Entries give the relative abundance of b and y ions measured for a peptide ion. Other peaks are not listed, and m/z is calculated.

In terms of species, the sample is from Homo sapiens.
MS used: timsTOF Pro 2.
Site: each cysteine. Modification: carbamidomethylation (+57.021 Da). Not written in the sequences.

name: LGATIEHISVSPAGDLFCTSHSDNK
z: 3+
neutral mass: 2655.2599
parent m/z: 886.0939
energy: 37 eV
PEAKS
261.156 | 34 (y2+)
376.183 | 70 (y3+)
456.282 | 48 (b5+)
463.215 | 58 (y4+)
548.230 | 100 (y9++)
554.803 | 90 (b11++)
600.274 | 44 (y5+)
603.330 | 93 (b12++)
638.848 | 66 (b13++)
662.285 | 75 (y11++)
687.306 | 10 (y6+)
690.796 | 50 (y12++)
724.873 | 89 (b15++)
774.841 | 66 (y14++)
788.353 | 22 (y7+)
818.357 | 58 (y15++)
835.467 | 33 (b8+)
854.949 | 70 (b17++)
911.407 | 21 (y17++)
948.384 | 18 (y8+)
967.949 | 43 (y18++)
1021.568 | 31 (b10+)
1036.479 | 46 (y19++)
1095.452 | 13 (y9+)
1097.533 | 26 (b21++)
1101.000 | 72 (y20++)
1108.600 | 32 (b11+)
1198.563 | 57 (b23++)
1208.066 | 8 (y22++)
1333.711 | 34 (b14+)
1380.585 | 42 (y12+)
$$$$

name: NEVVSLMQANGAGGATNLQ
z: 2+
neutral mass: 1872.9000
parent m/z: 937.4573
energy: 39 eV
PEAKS
244.093 | 20 (b2+)
343.161 | 58 (b3+)
442.230 | 36 (b4+)
475.251 | 41 (y4+)
529.262 | 43 (b5+)
642.346 | 30 (b6+)
660.331 | 43 (y7+)
773.386 | 41 (b7+)
788.390 | 100 (y9+)
972.482 | 9 (b9+)
973.470 | 41 (y11+)
1086.525 | 31 (b10+)
1101.528 | 43 (y12+)
1143.546 | 14 (b11+)
1214.583 | 45 (b12+)
1232.569 | 21 (y13+)
1271.605 | 17 (b13+)
1345.653 | 37 (y14+)
1399.663 | 49 (b15+)
$$$$

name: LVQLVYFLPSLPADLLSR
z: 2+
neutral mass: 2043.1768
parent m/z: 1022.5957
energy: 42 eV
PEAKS
341.218 | 28 (b3+)
375.235 | 37 (y3+)
454.302 | 37 (b4+)
488.319 | 22 (y4+)
553.371 | 100 (b5+)
716.434 | 27 (b6+)
771.436 | 27 (y7+)
863.503 | 29 (b7+)
976.587 | 32 (b8+)
1068.605 | 77 (y10+)
1181.689 | 16 (y11+)
1328.757 | 4 (y12+)
1491.821 | 13 (y13+)
1590.889 | 25 (y14+)
$$$$

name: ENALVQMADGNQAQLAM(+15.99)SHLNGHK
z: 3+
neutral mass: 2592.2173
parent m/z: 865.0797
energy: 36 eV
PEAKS
244.093 | 44 (b2+)
315.130 | 37 (b3+)
428.214 | 48 (b4+)
527.282 | 36 (b5+)
626.317 | 42 (y11++)
655.341 | 55 (b6+)
786.381 | 31 (b7+)
811.397 | 34 (y15++)
857.419 | 11 (b8+)
868.910 | 39 (y16++)
904.429 | 43 (y17++)
939.447 | 37 (y8+)
969.949 | 22 (y18++)
1010.484 | 25 (y9+)
1033.978 | 40 (y19++)
1083.513 | 73 (y20++)
1123.568 | 25 (y10+)
1140.055 | 100 (y21++)
1175.573 | 33 (y22++)
1251.626 | 7 (y11+)
$$$$

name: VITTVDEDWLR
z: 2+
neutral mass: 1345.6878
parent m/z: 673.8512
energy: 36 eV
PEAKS
213.160 | 100 (b2+)
288.203 | 68 (y2+)
314.207 | 80 (b3+)
474.282 | 35 (y3+)
514.324 | 33 (b5+)
589.309 | 38 (y4+)
718.352 | 65 (y5+)
833.379 | 78 (y6+)
932.447 | 71 (y7+)
1033.495 | 34 (y8+)
1134.543 | 71 (y9+)
1247.627 | 45 (y10+)
$$$$

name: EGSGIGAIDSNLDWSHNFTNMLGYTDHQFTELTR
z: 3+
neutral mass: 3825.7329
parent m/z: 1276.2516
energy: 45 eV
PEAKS
1031.527 | 72 (y8+)
1114.537 | 40 (b12+)
1180.534 | 81 (b22++)
1299.595 | 79 (y21++)
1467.686 | 100 (y12+)
$$$$

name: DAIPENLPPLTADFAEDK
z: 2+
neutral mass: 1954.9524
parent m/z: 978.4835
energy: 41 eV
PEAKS
187.071 | 15 (b2+)
262.140 | 16 (y2+)
300.155 | 62 (b3+)
391.182 | 8 (y3+)
397.208 | 8 (b4+)
462.219 | 7 (y4+)
526.251 | 4 (b5+)
609.288 | 11 (y5+)
640.294 | 32 (b6+)
724.315 | 16 (y6+)
753.378 | 100 (b7+)
795.352 | 6 (y7+)
850.430 | 11 (b8+)
896.400 | 19 (y8+)
1009.484 | 5 (y9+)
1060.567 | 9 (b10+)
1106.536 | 32 (y10+)
1161.615 | 6 (b11+)
1203.589 | 47 (y11+)
1316.673 | 13 (y12+)
1347.679 | 8 (b13+)
1430.716 | 11 (y13+)
1494.747 | 5 (b14+)
1559.759 | 2 (y14+)
1656.812 | 2 (y15+)
$$$$

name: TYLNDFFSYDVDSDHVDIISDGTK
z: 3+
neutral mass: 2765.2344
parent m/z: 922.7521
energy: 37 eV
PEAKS
265.118 | 100 (b2+)
305.182 | 59 (y3+)
378.202 | 66 (b3+)
492.245 | 70 (b4+)
507.241 | 58 (y5+)
542.785 | 44 (y10++)
607.272 | 50 (b5+)
643.815 | 49 (y12++)
701.328 | 89 (y13++)
750.862 | 85 (y14++)
754.341 | 58 (b6+)
808.376 | 50 (y15++)
848.436 | 86 (y8+)
889.908 | 75 (y16++)
901.409 | 50 (b7+)
933.424 | 58 (y17++)
947.504 | 20 (y9+)
988.441 | 22 (b8+)
1006.958 | 58 (y18++)
1073.966 | 45 (b18++)
1080.492 | 43 (y19++)
1084.563 | 21 (y10+)
1130.508 | 67 (b19++)
1138.005 | 55 (y20++)
1195.027 | 90 (y21++)
1251.569 | 52 (y22++)
1401.649 | 19 (y13+)
$$$$

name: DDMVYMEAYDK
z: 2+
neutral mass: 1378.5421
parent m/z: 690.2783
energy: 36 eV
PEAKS
262.140 | 95 (y2+)
362.102 | 40 (b3+)
625.283 | 100 (y5+)
919.387 | 53 (y7+)
1018.455 | 72 (y8+)
$$$$

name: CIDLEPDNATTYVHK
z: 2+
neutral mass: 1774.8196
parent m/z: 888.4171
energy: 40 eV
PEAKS
274.122 | 90 (b2+)
284.172 | 72 (y2+)
389.149 | 78 (b3+)
502.233 | 100 (b4+)
631.276 | 70 (b5+)
647.351 | 79 (y5+)
748.399 | 33 (y6+)
1145.559 | 86 (y10+)
1230.531 | 37 (b11+)
1274.601 | 8 (y11+)
1387.685 | 46 (y12+)
1502.712 | 21 (y13+)
$$$$

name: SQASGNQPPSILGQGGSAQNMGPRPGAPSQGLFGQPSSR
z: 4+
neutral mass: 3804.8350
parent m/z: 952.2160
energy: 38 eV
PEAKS
374.167 | 100 (b4+)
446.236 | 74 (y4+)
446.238 | 58 (y8++)
545.231 | 29 (b6+)
631.316 | 64 (y6+)
673.290 | 56 (b7+)
743.376 | 50 (y15++)
770.343 | 32 (b8+)
778.384 | 70 (y7+)
867.396 | 10 (b9+)
898.464 | 47 (y18++)
948.490 | 65 (y9+)
954.428 | 63 (b10+)
963.984 | 27 (y19++)
1021.005 | 72 (y20++)
1067.512 | 52 (b11+)
1085.035 | 10 (y21++)
1120.553 | 10 (y22++)
1180.596 | 50 (b12+)
1192.580 | 62 (y24++)
1221.091 | 19 (y25++)
1237.617 | 45 (b13+)
1285.120 | 52 (y26++)
1313.631 | 53 (y27++)
1365.654 | 9 (b29++)
1370.173 | 75 (y28++)
1485.745 | 49 (y15+)
$$$$

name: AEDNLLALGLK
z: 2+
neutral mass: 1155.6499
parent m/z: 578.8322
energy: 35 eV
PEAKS
317.218 | 98 (y3+)
430.157 | 36 (b4+)
430.302 | 77 (y4+)
501.340 | 100 (y5+)
543.241 | 75 (b5+)
614.424 | 62 (y6+)
727.508 | 61 (y7+)
841.551 | 57 (y8+)
956.578 | 83 (y9+)
$$$$

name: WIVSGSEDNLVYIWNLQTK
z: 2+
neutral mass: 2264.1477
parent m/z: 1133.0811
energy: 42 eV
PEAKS
300.171 | 73 (b2+)
399.239 | 100 (b3+)
603.346 | 97 (y5+)
759.367 | 23 (b7+)
789.425 | 90 (y6+)
902.509 | 28 (y7+)
1065.573 | 62 (y8+)
1101.521 | 30 (b10+)
1164.641 | 67 (y9+)
1200.589 | 43 (b11+)
1363.653 | 29 (b12+)
1662.816 | 22 (b14+)
$$$$

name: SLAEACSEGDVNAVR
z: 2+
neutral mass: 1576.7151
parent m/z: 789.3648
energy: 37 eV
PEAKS
401.203 | 45 (b4+)
459.267 | 46 (y4+)
472.240 | 64 (b5+)
558.336 | 31 (y5+)
632.271 | 57 (b6+)
730.384 | 83 (y7+)
859.427 | 25 (y8+)
946.459 | 100 (y9+)
1106.490 | 40 (y10+)
1177.527 | 81 (y11+)
1306.569 | 49 (y12+)
1377.606 | 8 (y13+)
$$$$